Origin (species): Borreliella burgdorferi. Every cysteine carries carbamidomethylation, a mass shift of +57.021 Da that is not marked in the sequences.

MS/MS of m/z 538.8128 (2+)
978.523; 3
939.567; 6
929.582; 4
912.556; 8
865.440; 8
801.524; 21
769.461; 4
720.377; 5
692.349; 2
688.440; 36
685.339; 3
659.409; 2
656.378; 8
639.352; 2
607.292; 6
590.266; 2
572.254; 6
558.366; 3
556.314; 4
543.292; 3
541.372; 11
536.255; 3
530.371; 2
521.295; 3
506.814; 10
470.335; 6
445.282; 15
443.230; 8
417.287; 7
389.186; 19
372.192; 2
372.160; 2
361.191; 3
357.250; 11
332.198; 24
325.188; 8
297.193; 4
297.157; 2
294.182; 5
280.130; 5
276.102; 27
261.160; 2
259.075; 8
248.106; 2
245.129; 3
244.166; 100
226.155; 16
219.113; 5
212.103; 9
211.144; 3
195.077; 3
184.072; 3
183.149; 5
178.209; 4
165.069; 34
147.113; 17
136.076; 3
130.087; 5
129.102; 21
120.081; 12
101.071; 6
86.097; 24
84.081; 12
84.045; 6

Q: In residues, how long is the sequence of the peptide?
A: The peptide has 9 residues.

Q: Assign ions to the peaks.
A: 147.113 -> y1 +K | 244.166 -> y2 +P | 357.250 -> y3 +L | 470.335 -> y4 +L | 541.372 -> y5 +A | 688.440 -> y6 +F | 801.524 -> y7 +I | 929.582 -> y8 +Q | 276.102 -> b2 +M(+15.99)Q | 389.186 -> b3 +I | 536.255 -> b4 +F | 607.292 -> b5 +A | 720.377 -> b6 +L | 129.102 -> y1-H2O | 130.087 -> y1-NH3 | 226.155 -> y2-H2O | 912.556 -> y8-NH3 | 212.103 -> b2-CH4SO | 259.075 -> b2-NH3 | 325.188 -> b3-CH4SO | 372.160 -> b3-NH3 | 543.292 -> b5-CH4SO | 590.266 -> b5-NH3 | 656.378 -> b6-CH4SO | 769.461 -> b7-CH4SO | 248.106 -> a2 | 361.191 -> a3 | 506.814 -> p-CH4SO^2+ | 183.149 -> int(LP-CO) | 211.144 -> int(LP) | 219.113 -> int(FA) | 261.160 -> int(IF) | 332.198 -> int(IFA) | 445.282 -> int(IFAL) | 84.045 -> Imm-Q-NH3 | 84.081 -> Imm-K-NH3 | 86.097 -> Imm-L/I | 101.071 -> Imm-Q | 120.081 -> Imm-F

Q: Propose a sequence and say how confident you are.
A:
* M(+15.99)QIFALLPK	99%